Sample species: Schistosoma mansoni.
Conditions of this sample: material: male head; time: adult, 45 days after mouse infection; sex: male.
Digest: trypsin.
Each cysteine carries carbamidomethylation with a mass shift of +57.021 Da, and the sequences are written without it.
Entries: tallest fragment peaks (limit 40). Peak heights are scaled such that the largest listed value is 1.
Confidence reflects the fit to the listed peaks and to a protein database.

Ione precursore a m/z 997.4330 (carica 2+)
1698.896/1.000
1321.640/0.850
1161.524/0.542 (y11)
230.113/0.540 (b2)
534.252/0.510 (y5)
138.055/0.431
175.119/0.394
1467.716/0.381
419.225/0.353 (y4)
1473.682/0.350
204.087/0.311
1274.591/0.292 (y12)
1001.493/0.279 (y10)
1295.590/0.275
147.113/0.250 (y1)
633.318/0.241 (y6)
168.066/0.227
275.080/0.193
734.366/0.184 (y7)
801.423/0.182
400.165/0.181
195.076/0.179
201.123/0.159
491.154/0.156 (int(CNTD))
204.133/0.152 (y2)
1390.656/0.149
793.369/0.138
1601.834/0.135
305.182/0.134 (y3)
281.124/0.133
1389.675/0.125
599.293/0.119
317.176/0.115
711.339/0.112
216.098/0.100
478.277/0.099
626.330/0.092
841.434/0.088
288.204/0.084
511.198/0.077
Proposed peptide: TQCNTDLCN[Ammonia-loss]GLTVDNTGK (0.70)